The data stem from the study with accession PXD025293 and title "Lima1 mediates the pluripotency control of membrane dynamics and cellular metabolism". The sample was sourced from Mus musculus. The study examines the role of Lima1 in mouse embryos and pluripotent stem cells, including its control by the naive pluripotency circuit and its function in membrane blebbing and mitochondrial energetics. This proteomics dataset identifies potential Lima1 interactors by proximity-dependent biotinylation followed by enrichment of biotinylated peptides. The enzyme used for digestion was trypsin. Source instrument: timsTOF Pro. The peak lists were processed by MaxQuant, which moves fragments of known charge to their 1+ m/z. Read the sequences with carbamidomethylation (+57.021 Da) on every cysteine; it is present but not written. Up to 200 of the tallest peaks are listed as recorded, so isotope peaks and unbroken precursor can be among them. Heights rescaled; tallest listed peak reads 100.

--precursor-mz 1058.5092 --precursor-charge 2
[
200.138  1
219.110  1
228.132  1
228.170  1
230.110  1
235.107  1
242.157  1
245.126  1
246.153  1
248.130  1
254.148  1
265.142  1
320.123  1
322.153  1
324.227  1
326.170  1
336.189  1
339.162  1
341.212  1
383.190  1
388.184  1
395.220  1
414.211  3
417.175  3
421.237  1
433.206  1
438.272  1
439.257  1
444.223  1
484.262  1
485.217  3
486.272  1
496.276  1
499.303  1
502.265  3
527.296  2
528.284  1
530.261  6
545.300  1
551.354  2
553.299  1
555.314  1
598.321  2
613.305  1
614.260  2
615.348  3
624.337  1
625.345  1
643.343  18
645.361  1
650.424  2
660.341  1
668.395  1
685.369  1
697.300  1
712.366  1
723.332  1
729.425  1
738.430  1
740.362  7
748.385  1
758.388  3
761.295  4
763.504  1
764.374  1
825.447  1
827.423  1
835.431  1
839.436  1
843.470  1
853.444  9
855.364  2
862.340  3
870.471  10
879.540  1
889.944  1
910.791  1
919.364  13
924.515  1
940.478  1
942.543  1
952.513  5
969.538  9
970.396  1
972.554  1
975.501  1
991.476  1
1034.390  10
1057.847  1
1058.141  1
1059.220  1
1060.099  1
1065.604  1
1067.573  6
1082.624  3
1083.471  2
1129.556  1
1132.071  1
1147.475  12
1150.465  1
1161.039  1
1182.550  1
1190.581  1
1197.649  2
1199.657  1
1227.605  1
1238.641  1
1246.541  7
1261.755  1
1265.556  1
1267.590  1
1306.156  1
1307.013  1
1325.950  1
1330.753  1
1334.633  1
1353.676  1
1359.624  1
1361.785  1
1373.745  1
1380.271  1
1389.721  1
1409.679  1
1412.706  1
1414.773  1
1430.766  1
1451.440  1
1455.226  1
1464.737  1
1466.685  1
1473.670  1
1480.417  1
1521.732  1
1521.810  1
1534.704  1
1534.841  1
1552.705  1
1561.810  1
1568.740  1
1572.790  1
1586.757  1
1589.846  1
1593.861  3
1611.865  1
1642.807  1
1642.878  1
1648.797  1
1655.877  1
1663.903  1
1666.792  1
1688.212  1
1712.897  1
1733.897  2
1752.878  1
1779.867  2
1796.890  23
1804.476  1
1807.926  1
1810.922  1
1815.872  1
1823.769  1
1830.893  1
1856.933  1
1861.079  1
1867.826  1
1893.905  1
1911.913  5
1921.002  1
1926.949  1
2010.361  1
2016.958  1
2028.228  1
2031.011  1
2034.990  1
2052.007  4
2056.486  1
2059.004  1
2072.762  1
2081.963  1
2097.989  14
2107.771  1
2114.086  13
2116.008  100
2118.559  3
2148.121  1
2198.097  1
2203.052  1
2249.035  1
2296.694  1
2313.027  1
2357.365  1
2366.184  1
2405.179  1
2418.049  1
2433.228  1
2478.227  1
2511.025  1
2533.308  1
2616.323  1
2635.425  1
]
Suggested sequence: GFDPLLNLVLDGTM(+15.99)EYM(+15.99)R (99%)
Modified residues: oxidation on M14 and oxidation on M17; Theoretical neutral mass: 2115.0017 Da; Error: +1.0 ppm; Intensity explained: 68%; Backbone bonds with an ion: 15 of 17; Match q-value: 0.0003; Protein's organism: Mus musculus; Observed mass: 2115.004 Da; Residues the ladder does not order: G1-F2, M17-R18
Peak identities: 322.15 y2 | 485.22 y3 | 614.26 y4 | 761.30 y5 | 862.34 y6 | 919.36 y7 | 1034.39 y8 | 1147.48 y9 | 1246.54 y10 | 1359.62 y11 | 1473.67 y12 | 1586.76 y13 | 1796.89 y15 | 1911.91 y16 | 320.12 b3 | 417.18 b4 | 530.26 b5 | 643.34 b6 | 870.47 b8 | 969.54 b9 | 1082.62 b10 | 1197.65 b11 | 697.30 y5-CH4SO | 855.36 y7-CH4SO | 970.40 y8-CH4SO | 1083.47 y9-CH4SO | 1182.55 y10-CH4SO | 1409.68 y12-CH4SO | 1568.74 y13-H2O | 1779.87 y15-NH3 | 889.94 y15-H2O++ | 1893.91 y16-H2O | 740.36 b7-NH3 | 853.44 b8-NH3 | 952.51 b9-NH3 | 1065.60 b10-NH3 | 502.27 a5 | 615.35 a6 | 2116.01 precursor | 200.14 int LN-CO | 228.13 int LN | 324.23 int PLL | 326.17 int DPL | 438.27 int PLLN | 439.26 int DPLL | 551.35 int PLLNL | 650.42 int PLLNLV